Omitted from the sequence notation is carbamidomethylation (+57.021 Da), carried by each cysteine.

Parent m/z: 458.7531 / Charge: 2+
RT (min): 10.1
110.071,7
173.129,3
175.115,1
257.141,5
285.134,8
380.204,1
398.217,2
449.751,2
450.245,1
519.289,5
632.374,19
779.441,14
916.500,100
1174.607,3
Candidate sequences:
  HFLSAVSR [good]
Modifications: none | Calculated mass: 915.4926 Da | Intensity explained: 96% | Backbone bonds with an ion: 3 of 7 | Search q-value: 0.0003 | Measured neutral mass: 915.492 Da | Order not fixed by the main ion series: S4-R8
Peak labels: 110.071 is Imm-H, 257.141 is a2, 285.134 is b2, 380.204 is b3-H2O, 398.217 is b3, 449.751 is precursor-H2O 2+, 450.245 is precursor-NH3 2+, 519.289 is y5, 632.374 is y6, 779.441 is y7, 916.500 is precursor

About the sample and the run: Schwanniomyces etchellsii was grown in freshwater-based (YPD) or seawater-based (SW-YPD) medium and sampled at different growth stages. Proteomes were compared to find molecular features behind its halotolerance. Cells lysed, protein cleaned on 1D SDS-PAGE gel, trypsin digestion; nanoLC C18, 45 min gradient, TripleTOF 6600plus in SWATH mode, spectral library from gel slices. The proteins were cleaved with trypsin. Instrument for these spectra: TripleTOF 6600+.